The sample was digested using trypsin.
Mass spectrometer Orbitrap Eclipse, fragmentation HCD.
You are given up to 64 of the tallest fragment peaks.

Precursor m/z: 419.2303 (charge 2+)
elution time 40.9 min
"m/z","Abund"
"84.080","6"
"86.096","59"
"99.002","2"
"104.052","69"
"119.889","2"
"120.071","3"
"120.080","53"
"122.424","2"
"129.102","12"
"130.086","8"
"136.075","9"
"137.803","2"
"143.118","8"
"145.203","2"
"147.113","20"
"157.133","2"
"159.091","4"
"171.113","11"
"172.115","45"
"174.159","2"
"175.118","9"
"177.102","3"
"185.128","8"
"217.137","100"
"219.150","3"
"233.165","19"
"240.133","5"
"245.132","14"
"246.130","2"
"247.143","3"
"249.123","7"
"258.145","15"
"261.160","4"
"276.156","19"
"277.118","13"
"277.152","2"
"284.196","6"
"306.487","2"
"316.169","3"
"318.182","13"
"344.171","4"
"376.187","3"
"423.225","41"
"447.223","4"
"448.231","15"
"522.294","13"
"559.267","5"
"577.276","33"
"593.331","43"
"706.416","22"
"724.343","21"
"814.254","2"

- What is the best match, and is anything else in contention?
  MLAVFEK (99%)

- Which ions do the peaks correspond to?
  147.113  y1
276.156  y2
423.225  y3
522.294  y4
593.331  y5
706.416  y6
245.132  b2
316.169  b3
129.102  y1-H2O
130.086  y1-NH3
258.145  y2-H2O
217.137  a2
143.118  int(AV-CO)
157.133  int(LA-CO)
171.113  int(AV)
185.128  int(LA)
219.150  int(VF-CO)
247.143  int(VF)
249.123  int(FE-CO)
277.118  int(FE)
284.196  int(LAV)
318.182  int(AVF)
376.187  int(VFE)
447.223  int(AVFE)
84.080  immonium K-NH3
86.096  immonium L/I
104.052  immonium M
120.080  immonium F